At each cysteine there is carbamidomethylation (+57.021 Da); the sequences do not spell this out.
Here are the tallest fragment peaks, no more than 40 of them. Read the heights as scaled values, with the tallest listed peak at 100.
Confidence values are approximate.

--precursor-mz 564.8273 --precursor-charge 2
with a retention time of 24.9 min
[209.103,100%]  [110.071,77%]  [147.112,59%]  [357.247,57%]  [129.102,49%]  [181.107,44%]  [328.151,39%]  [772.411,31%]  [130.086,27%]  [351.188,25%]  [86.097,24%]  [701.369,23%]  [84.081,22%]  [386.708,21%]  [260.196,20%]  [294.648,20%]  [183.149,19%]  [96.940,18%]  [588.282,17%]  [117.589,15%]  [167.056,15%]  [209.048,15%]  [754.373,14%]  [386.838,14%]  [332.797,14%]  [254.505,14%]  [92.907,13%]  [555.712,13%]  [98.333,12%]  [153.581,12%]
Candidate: HAHELLAPLK - 99%
Modifications: none
Precursor mass error: -4.5 ppm
Bond coverage: 6 of 9
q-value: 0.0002
Protein: peptidylprolyl isomerase (NITMOv2_4628, A0A0K2GJH1)
Location: 137-146
Organism: Nitrospira moscoviensis
Measured neutral mass: 1127.640 Da
Order not fixed by the main ion series: H1-A2, H3-L5
Fragment annotation:
84.081: Imm-K-NH3
86.097: Imm-L/I
110.071: Imm-H
129.102: y1-H2O
130.086: y1-NH3
147.112: y1
181.107: a2
209.103: b2
260.196: y2
294.648: b5++
328.151: b3-H2O
351.188: b6++
357.247: y3
386.708: b7++
588.282: b5
701.369: b6
772.411: b7

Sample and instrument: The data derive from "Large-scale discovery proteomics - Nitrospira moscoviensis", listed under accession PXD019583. The sample derives from Nitrospira moscoviensis. Sample details: run type: fraction series; strain: M-1; genome: NZ_CP011801.1; material: cells; medium: NOB mineral salts medium with nitrite; setting: membrane bioreactor, steady state; extract: soluble protein fraction, high pH reversed-phase fractionated; fraction: high pH fraction 5. For digestion, trypsin was used. The peptides were measured on Q Exactive.